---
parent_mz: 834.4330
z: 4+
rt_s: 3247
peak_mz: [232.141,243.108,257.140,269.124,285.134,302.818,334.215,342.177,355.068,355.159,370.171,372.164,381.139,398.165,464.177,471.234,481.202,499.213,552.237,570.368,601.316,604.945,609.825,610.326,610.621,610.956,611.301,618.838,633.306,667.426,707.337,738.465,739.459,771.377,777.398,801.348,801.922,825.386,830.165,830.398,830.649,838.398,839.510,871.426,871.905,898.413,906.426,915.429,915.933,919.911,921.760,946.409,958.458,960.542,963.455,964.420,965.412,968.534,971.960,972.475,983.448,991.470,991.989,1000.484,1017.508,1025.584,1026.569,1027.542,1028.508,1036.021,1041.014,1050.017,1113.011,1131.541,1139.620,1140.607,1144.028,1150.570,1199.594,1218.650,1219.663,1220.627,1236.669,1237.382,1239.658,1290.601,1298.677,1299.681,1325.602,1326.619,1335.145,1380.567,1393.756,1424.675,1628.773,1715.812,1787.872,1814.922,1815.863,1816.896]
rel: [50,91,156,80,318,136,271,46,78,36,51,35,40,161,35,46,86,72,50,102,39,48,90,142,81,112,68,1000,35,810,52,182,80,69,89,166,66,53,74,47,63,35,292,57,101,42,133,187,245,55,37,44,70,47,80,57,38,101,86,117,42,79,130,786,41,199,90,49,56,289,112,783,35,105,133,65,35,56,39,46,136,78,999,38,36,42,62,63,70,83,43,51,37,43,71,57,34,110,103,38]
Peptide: HFSVNTDYPRPVQSNSLGVPNGETAPPLKGR
Assignment confidence: 90%
Other possibilities: none close
Mods: none | Chemical formula: C146H228N44O46 | Monoisotopic mass: 3333.6854 Da | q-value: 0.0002 | Protein match: Tudor domain-containing protein 3 (Tdrd3, Q91W18) | Species: Mus musculus | Precursor neutral mass: 3333.703 Da
Matched peaks: y2 (232.141); y5 (570.368); y6 (667.426); y6(2+) (334.215); y7 (738.465); y8 (839.510); y9 (968.534); y10 (1025.584); y11 (1139.620); y12 (1236.669); y12(2+) (618.838); y29(3+) (1017.508); b2 (285.134); b3 (372.164); b4 (471.234); b7 (801.348); b8 (964.420); b12(2+) (707.337); b13(2+) (771.377); b14 (1628.773); b15(2+) (871.905); b16(2+) (915.429); b16(3+) (610.621); b17(2+) (971.960); b18(2+) (1000.484); b19(2+) (1050.017); y12-H2O (1218.650); y12-NH3 (1219.663); y12-H2O(2+) (609.825); y12-NH3(2+) (610.326); b8-H2O (946.409); b16-H2O(2+) (906.426); b17-NH3(2+) (963.455); b18-H2O(2+) (991.470); b19-H2O(2+) (1041.014); b24-NH3(2+) (1290.601); a2 (257.140); p-NH3(4+) (830.165); int(PNG) (269.124); int(PNGE) (398.165); int(PNGET) (499.213); b16(3+) iso1 (610.956); b16(2+) iso1 (915.933)

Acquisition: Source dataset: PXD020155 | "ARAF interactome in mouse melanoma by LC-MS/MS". The biological source of the sample is Mus musculus. NP40 lysis; anti-ARAF immunoprecipitation with protein-A magnetic beads; on-bead trypsin/LysC digestion; C18 StageTip desalting; nanoLC on a 50 cm C18 column; Q Exactive HF-X, data-dependent top-20 HCD, label-free. Sample details: strain: NRAS-mutated mouse melanoma cells; material: cultured melanoma cells; medium: HAM F-12 with 10% fetal bovine serum; extract: anti-ARAF immunoprecipitation, on-bead tryptic digest. Peptides were generated by digestion with trypsin. The spectra come from Q Exactive HF-X, and fragmentation was by HCD.